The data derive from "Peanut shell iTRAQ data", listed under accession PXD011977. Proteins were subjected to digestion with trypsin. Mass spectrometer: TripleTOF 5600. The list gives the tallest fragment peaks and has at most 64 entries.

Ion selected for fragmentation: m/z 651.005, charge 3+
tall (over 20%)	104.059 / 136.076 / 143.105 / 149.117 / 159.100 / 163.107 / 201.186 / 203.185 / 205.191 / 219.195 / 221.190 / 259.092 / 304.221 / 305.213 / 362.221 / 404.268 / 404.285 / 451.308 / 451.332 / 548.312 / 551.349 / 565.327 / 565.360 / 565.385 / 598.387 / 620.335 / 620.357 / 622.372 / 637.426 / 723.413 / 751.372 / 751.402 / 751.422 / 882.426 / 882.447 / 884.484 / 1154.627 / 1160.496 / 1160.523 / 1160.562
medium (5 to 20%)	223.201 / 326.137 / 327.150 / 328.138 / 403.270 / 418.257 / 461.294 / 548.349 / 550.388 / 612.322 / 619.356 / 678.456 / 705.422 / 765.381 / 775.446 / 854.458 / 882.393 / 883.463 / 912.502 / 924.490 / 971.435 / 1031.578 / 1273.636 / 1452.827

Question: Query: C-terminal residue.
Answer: K, that is, lysine.

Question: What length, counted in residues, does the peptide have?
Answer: It contains 11 residues.

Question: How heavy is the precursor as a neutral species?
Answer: Subtract 1.00728 from the m/z and multiply the result by 3: 1949.993 Da.

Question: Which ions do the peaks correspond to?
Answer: y2 565.360, y3 678.456, b1 404.285, b3 620.357, b4 751.402, b5 882.447, b7 1160.523, b8 1273.636, y2-NH3 548.349, y10-H2O²⁺ 765.381, a4 723.413, imm Y 136.076, intact tag 305.213

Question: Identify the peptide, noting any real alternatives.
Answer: [+304.2054]-VTDMMYDLINK[+304.2054] (confidence 99%)

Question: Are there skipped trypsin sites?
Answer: The peptide contains none.

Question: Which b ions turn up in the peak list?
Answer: b1, b3, b4, b5, b7 and b8.

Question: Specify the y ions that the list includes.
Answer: y2 and y3.